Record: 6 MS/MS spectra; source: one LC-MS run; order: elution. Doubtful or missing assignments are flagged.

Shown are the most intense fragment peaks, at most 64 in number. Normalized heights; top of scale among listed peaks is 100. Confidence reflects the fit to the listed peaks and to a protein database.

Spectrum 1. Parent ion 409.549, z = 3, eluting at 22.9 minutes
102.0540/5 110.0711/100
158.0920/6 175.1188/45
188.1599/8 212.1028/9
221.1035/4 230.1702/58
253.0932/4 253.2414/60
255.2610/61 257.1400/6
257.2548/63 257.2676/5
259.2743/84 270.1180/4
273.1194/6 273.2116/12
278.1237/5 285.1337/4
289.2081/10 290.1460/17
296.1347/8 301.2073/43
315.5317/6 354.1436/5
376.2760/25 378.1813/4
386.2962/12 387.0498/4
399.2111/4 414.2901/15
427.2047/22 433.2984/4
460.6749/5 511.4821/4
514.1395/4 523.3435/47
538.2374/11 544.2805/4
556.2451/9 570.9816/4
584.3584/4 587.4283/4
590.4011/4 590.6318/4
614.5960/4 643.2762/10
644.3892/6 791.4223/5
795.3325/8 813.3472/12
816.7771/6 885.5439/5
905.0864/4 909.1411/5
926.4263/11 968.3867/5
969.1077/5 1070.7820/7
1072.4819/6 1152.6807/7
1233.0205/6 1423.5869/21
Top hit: [+229.1629]-ALTS[-18.0106]SEHDR
How sure: about even, 60%
Other contenders: [+229.1629]-ALT[-18.0106]SSEHDR - less likely, 25%; another sequence or form - less likely, 15%
The doubt is over which residue is modified.
Precursor neutral mass: 1225.625 Da
Fragment matches under the best match: y(1) at 175.1188, y(2) at 290.1460, y(3) at 427.2047, y(4) at 556.2451, y(5) at 643.2762, y(7) at 813.3472, y(8) at 926.4263, b(1) at 301.2073, b(2) at 414.2901, b(4) at 584.3584, y(1)-NH3 at 158.0920, y(2)-NH3 at 273.1194, y(4)-H2O at 538.2374, y(4)-NH3++ at 270.1180, y(7)-H2O at 795.3325, a(1) at 273.2116, a(2) at 386.2962, imm(E) at 102.0540, imm(H) at 110.0711, cleaved tag at 230.1702

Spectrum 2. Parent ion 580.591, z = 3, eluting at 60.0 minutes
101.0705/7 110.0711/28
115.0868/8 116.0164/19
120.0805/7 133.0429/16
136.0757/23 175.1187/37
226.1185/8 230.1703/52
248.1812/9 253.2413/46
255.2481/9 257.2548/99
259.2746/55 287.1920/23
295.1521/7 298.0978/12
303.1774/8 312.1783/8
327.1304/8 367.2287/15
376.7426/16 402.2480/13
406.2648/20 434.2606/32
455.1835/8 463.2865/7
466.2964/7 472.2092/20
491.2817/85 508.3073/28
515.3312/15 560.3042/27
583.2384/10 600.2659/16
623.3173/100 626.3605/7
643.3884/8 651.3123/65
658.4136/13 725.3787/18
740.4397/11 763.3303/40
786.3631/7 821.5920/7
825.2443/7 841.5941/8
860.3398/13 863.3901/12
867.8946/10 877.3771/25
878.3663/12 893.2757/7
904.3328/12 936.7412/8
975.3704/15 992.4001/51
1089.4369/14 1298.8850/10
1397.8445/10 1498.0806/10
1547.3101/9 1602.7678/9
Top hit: [+229.1629]-GFGC[+57.0215]PN[+0.9840]NYQC[+57.0215]HR
How sure: almost certain, 98%
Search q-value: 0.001; Precursor neutral mass: 1738.751 Da
Fragment matches: y(1) at 175.1187, y(2) at 312.1783, y(3) at 472.2092, y(4) at 600.2659, y(5) at 763.3303, y(6) at 877.3771, y(7) at 992.4001, b(1) at 287.1920, b(2) at 434.2606, b(3) at 491.2817, b(4) at 651.3123, b(6) at 863.3901, y(2)-NH3 at 295.1521, y(3)-NH3 at 455.1835, y(4)-NH3 at 583.2384, y(6)-NH3 at 860.3398, y(7)-NH3 at 975.3704, a(2) at 406.2648, a(3) at 463.2865, a(4) at 623.3173, C[+57.0215]H internal at 298.0978, PN[+0.9840]N internal at 327.1304, imm(Q) at 101.0705, imm(H) at 110.0711, imm(F) at 120.0805, imm(C(cam)) at 133.0429, imm(Y) at 136.0757, cleaved tag at 230.1703

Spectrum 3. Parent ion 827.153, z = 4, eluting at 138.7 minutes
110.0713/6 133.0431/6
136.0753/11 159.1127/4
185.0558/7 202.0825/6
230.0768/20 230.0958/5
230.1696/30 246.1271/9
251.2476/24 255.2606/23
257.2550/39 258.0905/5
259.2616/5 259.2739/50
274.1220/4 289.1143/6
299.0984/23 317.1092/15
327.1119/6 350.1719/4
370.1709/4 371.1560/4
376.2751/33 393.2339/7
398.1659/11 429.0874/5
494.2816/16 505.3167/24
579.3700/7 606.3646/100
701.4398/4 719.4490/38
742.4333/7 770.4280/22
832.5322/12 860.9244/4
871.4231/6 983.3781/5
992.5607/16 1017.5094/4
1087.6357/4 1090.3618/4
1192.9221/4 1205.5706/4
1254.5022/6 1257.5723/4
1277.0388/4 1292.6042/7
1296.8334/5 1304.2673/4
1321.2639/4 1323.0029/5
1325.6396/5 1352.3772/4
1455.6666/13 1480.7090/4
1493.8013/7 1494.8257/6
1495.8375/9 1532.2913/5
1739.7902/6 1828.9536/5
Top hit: DNSVYSTSFHDK[+229.1629]EMPC[+57.0215]SVC[+57.0215]LITEK[+229.1629]
How sure: highly likely, 90%
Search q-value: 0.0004; Precursor neutral mass: 3304.583 Da
Fragment matches: y(1) at 376.2751, y(2) at 505.3167, y(3) at 606.3646, y(4) at 719.4490, y(5) at 832.5322, y(6) at 992.5607, b(2) at 230.0768, b(3) at 317.1092, b(13) at 1739.7902, y(4)-H2O at 701.4398, b(3)-H2O at 299.0984, b(4)-H2O at 398.1659, a(2) at 202.0825, a(3) at 289.1143, PC[+57.0215]-CO internal at 230.0958, C[+57.0215]L-CO internal at 246.1271, PC[+57.0215] internal at 258.0905, C[+57.0215]L internal at 274.1220, SVY internal at 350.1719, imm(H) at 110.0713, imm(C(cam)) at 133.0431, imm(Y) at 136.0753, cleaved tag at 230.1696

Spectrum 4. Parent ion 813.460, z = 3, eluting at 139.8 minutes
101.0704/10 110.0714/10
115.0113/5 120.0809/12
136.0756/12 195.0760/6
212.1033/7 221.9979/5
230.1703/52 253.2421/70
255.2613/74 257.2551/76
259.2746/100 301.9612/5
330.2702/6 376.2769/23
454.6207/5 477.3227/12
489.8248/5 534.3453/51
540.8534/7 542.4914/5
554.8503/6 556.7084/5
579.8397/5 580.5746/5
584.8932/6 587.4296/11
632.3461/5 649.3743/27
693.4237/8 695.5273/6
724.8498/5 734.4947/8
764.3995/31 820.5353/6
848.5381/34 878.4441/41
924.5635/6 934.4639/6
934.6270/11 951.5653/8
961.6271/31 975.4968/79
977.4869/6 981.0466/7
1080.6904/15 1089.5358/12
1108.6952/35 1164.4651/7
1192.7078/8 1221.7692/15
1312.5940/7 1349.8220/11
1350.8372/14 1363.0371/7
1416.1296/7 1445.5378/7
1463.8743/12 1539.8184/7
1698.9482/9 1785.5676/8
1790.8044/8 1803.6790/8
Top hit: [+229.1629]-K[+229.1629]FNLFLQNPNDN[+0.9840]GTK[+229.1629]
How sure: almost certain, 99%
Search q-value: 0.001; Precursor neutral mass: 2437.358 Da
Fragment matches: y(1) at 376.2769, y(2) at 477.3227, y(3) at 534.3453, y(4) at 649.3743, y(5) at 764.3995, y(6) at 878.4441, y(7) at 975.4968, y(8) at 1089.5358, b(1) at 587.4296, b(2) at 734.4947, b(3) at 848.5381, b(4) at 961.6271, b(5) at 1108.6952, b(5)++ at 554.8503, b(6) at 1221.7692, b(7) at 1349.8220, b(8) at 1463.8743, y(4)-NH3 at 632.3461, a(3) at 820.5353, NP internal at 212.1033, imm(Q) at 101.0704, imm(F) at 120.0809, cleaved tag at 230.1703, b(7) iso1 at 1350.8372

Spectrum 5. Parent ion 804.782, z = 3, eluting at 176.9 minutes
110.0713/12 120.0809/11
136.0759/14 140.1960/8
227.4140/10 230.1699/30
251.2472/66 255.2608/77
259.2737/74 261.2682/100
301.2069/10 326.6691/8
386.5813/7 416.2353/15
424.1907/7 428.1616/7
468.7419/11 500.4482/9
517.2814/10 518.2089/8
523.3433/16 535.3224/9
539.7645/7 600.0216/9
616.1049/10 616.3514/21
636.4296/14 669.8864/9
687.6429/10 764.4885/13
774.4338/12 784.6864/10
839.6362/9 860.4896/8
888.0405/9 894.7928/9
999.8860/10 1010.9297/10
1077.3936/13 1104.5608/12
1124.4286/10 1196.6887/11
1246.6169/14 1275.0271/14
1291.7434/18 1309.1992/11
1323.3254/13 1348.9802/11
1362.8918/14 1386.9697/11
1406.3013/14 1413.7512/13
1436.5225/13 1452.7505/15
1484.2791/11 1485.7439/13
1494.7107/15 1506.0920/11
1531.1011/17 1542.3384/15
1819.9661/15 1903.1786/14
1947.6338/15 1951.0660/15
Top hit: [+229.1629]-ADTVWYRPTTLDQLFK[+229.1629]
How sure: highly likely, 90%
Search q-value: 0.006; Precursor neutral mass: 2411.324 Da
Fragment matches: y(2) at 523.3433, y(3) at 636.4296, y(4) at 764.4885, y(9) at 1291.7434, b(1) at 301.2069, b(2) at 416.2353, b(3) at 517.2814, b(4) at 616.3514, b(7)-NH3 at 1104.5608, imm(F) at 120.0809, imm(Y) at 136.0759, cleaved tag at 230.1699

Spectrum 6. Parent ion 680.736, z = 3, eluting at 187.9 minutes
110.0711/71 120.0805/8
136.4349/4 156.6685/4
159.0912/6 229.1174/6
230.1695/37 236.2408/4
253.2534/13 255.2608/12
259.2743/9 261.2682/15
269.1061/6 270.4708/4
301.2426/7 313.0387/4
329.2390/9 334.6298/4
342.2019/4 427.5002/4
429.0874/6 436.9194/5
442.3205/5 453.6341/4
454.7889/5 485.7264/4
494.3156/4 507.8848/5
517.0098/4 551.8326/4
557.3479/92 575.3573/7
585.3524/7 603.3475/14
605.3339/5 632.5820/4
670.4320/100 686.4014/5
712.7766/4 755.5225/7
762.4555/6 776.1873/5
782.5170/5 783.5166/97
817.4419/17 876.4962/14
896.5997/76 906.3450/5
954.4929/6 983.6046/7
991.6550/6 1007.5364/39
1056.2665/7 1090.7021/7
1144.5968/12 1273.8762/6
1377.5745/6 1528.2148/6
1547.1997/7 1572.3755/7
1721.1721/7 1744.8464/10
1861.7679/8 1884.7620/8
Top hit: no reliable match
Precursor neutral mass: 2039.186 Da

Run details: The sample under study is from Mytilus galloprovincialis. The digestion used trypsin. The data come from LTQ Orbitrap Elite.